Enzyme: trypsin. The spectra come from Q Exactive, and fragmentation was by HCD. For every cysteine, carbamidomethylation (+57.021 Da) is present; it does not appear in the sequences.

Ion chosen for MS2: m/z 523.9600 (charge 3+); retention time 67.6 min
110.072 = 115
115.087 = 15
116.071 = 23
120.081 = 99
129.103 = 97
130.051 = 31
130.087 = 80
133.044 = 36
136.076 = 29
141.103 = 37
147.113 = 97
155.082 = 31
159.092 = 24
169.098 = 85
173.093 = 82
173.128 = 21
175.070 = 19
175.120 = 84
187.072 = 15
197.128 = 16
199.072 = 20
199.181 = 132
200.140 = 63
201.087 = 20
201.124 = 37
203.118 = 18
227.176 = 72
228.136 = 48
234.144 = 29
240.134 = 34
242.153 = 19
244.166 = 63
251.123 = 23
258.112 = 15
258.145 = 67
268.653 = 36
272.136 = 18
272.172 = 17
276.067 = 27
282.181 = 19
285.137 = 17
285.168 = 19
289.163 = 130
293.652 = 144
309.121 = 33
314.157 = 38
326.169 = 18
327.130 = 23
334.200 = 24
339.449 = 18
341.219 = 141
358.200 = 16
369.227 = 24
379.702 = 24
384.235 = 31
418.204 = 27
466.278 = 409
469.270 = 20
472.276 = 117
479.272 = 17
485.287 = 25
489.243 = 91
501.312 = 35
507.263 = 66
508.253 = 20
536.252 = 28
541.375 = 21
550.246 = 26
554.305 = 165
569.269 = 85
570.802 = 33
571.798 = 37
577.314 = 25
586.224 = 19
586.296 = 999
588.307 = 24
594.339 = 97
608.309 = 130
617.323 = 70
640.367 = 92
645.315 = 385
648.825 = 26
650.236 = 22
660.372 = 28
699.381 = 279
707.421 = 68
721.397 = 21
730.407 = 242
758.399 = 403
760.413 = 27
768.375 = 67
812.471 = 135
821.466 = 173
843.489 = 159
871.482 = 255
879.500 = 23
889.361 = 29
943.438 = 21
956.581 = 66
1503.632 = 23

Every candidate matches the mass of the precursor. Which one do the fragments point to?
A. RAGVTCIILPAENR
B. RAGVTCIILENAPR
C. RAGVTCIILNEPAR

RAGVTCIILPAENR, candidate A.

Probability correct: 99%
Labelled peaks:
* 175.12 = y1
* 289.16 = y2
* 418.20 = y3
* 489.24 = y4
* 586.30 = y5
* 293.65 = y5++
* 699.38 = y6
* 812.47 = y7
* 285.17 = b3
* 384.24 = b4
* 485.29 = b5
* 645.32 = b6
* 758.40 = b7
* 379.70 = b7++
* 871.48 = b8
* 272.14 = y2-NH3
* 569.27 = y5-NH3
* 285.14 = y5-NH3++
* 234.14 = b5-H2O++
* 314.16 = b6-H2O++
* 617.32 = a6
* 730.41 = a7
* 843.49 = a8
* 141.10 = int PA-CO
* 169.10 = int PA
* 173.09 = int AE-CO
* 173.13 = int VT-CO
* 199.18 = int II-CO
* 201.09 = int AE
* 201.12 = int VT
* 227.18 = int II
* 228.14 = int AGV
* 240.13 = int GVT-H2O
* 258.15 = int GVT
* 282.18 = int LPA
* 133.04 = C(cam) immonium